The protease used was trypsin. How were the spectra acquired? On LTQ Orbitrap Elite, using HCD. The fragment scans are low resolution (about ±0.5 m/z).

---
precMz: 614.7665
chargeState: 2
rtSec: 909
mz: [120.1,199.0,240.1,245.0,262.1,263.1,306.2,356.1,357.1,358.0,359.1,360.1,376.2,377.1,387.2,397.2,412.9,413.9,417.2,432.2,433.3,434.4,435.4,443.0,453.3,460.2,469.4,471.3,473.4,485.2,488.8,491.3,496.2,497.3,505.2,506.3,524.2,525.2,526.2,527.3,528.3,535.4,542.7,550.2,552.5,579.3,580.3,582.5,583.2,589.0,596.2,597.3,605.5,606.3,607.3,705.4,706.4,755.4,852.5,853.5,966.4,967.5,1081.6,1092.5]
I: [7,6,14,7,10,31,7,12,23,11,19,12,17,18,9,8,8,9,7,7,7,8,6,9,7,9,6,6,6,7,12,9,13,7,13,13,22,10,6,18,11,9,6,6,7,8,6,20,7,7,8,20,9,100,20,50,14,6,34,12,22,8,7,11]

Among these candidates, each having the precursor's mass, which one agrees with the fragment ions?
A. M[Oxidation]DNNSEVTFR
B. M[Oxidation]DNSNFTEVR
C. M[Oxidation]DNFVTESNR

C, peptide M[Oxidation]DNFVTESNR. Looking at matched b and y ions, we get 6 for A, 5 for B and 10 for C.

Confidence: firm, 99%
Fragment assignments: 245.0: b2-18, 263.1: b2, 359.1: b3-18, 376.2: y3, 377.1: b3, 496.2: a4, 505.2: y4, 506.3: b4-18, 524.2: b4, 525.2: b4 M+1, 606.3: y5, 607.3: y5 M+1, 705.4: y6, 706.4: y6 M+1, 852.5: y7, 853.5: y7 M+1, 966.4: y8, 967.5: y8 M+1, 1081.6: y9